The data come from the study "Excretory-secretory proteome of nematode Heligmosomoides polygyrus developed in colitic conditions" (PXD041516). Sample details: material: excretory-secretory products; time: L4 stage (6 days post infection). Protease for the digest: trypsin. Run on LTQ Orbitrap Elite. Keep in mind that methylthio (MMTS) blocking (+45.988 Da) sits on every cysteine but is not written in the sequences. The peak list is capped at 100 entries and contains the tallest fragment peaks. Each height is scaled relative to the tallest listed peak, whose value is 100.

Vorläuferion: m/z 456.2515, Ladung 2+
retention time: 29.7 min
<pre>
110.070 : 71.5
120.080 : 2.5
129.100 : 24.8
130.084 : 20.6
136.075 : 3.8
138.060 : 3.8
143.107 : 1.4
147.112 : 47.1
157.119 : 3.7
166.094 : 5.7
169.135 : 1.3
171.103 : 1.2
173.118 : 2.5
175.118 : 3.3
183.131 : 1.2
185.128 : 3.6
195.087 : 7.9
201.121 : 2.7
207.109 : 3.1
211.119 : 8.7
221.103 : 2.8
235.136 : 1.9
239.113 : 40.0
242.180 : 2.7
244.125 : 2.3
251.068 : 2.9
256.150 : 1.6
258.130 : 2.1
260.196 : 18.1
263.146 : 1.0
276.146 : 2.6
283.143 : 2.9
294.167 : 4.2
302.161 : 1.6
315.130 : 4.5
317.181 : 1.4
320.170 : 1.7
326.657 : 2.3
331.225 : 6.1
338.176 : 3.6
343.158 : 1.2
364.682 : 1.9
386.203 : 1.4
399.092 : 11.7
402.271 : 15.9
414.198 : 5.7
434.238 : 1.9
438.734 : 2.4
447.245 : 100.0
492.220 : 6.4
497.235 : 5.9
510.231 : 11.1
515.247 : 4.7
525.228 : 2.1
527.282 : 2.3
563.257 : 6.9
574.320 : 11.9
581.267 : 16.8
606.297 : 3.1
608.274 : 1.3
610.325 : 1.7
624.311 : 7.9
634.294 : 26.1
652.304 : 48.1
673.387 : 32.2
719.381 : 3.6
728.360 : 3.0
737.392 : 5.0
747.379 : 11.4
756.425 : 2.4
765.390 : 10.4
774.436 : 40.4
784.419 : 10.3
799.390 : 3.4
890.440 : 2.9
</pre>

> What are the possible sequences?
HTVGDAAIK 99%

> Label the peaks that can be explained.
immonium H = 110.070, y1-NH3 = 130.084, y1 = 147.112, int AI = 185.128, a2 = 211.119, b2-H2O = 221.103, b2 = 239.113, y2 = 260.196, int GDAA = 315.130, b3-H2O = 320.170, b7(2+) = 326.657, int VGDA = 343.158, y4 = 402.271, p-H2O(2+) = 447.245, b5-H2O = 492.220, b5 = 510.231, b6-H2O = 563.257, y6 = 574.320, b6 = 581.267, a7 = 624.311, b7-H2O = 634.294, b7 = 652.304, y7 = 673.387, a8 = 737.392, b8-H2O = 747.379, y8-H2O = 756.425, b8 = 765.390, y8 = 774.436

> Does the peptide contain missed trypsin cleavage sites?
Count: 0.

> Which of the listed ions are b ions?
b2, b5, b6, b7 and b8.